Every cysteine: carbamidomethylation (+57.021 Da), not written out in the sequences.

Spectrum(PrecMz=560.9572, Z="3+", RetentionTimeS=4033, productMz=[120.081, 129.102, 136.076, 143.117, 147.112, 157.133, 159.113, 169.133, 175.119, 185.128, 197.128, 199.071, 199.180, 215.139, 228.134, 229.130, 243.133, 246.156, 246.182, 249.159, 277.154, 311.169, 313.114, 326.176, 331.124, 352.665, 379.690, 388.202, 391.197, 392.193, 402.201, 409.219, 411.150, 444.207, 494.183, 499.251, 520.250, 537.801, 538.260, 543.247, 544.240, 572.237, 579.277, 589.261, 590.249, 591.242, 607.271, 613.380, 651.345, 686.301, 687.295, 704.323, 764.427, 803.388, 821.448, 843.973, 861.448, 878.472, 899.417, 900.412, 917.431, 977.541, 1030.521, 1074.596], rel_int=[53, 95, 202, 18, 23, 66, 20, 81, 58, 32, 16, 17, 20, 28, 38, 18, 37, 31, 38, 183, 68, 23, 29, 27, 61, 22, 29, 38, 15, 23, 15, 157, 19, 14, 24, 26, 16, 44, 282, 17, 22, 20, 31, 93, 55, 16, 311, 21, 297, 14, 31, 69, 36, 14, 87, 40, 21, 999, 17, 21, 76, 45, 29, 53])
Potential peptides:
  YLNTN[Deamidated]PVGGLLEYAR (70%)
  YLN[Deamidated]TNPVGGLLEYAR (20%)
Precursor neutral mass: 1679.850 Da
Fragment ions, taking the likeliest candidate:
| m/z | ion |
|---|---|
| 878.472 | y(8) |
| 607.271 | b(5) |
| 651.345 | y(5) |
| 538.260 | y(4) |
| 136.076 | immonium Y |
| 249.159 | a(2) |
| 409.219 | y(3) |
| 589.261 | b(5)-H2O |
| 821.448 | y(7) |
| 169.133 | int PV-CO |
| 917.431 | b(9) |
| 704.323 | b(6) |
| 277.154 | b(2) |
| 331.124 | int NTN[Deamidated] |
| 175.119 | y(1) |
| 590.249 | b(5)-NH3 |
| 1074.596 | y(10) |
| 977.541 | y(9) |
| 537.801 | y(10)(2+) |
| 228.134 | int LN |
| 243.133 | int LE |
| 764.427 | y(6) |
| 579.277 | a(5) |
| 687.295 | b(6)-NH3 |
| 246.156 | y(2) |
| 1030.521 | b(10) |
| 313.114 | int NTN[Deamidated]-H2O |
| 215.139 | int LE-CO |
| 326.176 | y(5)(2+) |
| 392.193 | y(3)-NH3 |
| 311.169 | int PVGG |
| 861.448 | y(8)-NH3 |
| 900.412 | b(9)-NH3 |
| 229.130 | y(2)-NH3 |
| 899.417 | b(9)-H2O |
| 520.250 | y(4)-H2O |
| 197.128 | int PV |
| 391.197 | b(3) |
| 444.207 | int LNTN[Deamidated] |
| 803.388 | b(7) |

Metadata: Source species: Homo sapiens. Digestion was done with trypsin. Setup: Q Exactive, HCD.